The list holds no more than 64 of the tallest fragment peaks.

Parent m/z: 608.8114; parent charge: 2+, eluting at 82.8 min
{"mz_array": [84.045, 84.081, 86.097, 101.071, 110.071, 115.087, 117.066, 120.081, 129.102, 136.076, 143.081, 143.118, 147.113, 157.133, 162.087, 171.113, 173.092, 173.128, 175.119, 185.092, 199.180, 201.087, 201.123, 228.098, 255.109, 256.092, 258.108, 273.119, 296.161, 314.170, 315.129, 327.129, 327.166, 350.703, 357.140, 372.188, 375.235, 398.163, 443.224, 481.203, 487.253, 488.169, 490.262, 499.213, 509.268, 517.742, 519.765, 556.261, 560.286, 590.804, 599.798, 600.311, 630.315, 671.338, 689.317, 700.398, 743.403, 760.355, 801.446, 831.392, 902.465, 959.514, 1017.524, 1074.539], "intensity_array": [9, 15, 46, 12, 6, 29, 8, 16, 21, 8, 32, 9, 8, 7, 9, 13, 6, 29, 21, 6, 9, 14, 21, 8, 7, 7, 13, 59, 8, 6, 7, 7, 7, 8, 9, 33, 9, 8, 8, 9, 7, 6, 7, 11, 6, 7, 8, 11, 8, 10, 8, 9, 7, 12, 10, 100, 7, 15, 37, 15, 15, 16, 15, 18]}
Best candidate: AADGTTPLDVTR
Conf.: very high
Chemical formula: C50H85N15O20 | Monoisotopic mass: 1215.6095 Da | Bond coverage: 8 of 11 | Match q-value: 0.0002 | Neutral mass: 1215.608 Da | Residues the ladder does not order: P7-L8, V10-T11
Fragment matches: 86.097 (imm(L/I)) | 115.087 (a2) | 143.081 (b2) | 175.119 (y1) | 258.108 (b3) | 315.129 (b4) | 350.703 (y6²⁺) | 375.235 (y3) | 398.163 (b5-H2O) | 490.262 (y4) | 499.213 (b6-H2O) | 700.398 (y6) | 801.446 (y7) | 959.514 (y9) | 1074.539 (y10)
Another precursor seems to contribute: EALAAAEAEANR, charge 2, m/z 608.30; its peaks: 201.087 (b2) | 314.170 (b3) | 689.317 (y6) | 760.355 (y7) | 831.392 (y8)

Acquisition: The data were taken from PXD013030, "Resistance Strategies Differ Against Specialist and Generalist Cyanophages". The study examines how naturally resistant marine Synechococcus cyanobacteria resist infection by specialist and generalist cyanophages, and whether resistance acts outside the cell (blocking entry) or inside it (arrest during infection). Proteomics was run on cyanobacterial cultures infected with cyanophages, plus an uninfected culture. Experimental condition: organism: Synechococcus; treatment: uninfected. The digest was prepared with trypsin. Spectra were recorded on Q Exactive using HCD fragmentation.